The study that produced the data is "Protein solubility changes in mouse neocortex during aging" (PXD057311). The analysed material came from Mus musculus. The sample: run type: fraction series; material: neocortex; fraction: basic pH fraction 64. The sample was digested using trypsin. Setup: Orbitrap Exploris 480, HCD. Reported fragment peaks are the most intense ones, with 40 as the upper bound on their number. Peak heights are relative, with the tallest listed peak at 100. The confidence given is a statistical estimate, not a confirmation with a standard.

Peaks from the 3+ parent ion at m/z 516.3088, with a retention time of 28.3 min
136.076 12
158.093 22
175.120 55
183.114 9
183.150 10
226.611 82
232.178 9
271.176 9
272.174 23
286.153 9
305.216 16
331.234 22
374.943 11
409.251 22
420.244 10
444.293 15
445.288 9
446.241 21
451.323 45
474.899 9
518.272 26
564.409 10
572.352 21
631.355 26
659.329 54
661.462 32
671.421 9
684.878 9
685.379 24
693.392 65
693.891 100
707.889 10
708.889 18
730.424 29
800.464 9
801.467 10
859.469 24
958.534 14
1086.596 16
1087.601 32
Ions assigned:
y1 175.12
y6 730.42
y4 518.27
y5 631.36
y7 859.47
y1-NH3 158.09
b4++ 409.25
b2-NH3 572.35
y9 1086.60
tag ion 305.22
y8 958.53
b4-NH3 800.46
y2-NH3 286.15
b3-NH3 671.42
Match: [+304.2071]-RQVEVLTNQR
P(correct): 0.99
Mods: a TMTpro tag on the N-terminus
Chemical formula: C59[13C]7H116N20[15N]2O20
Intensity explained: 31%
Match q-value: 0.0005
Protein's organism: Mus musculus
Observed mass: 1545.905 Da
Stretches of unproven order: T7-Q9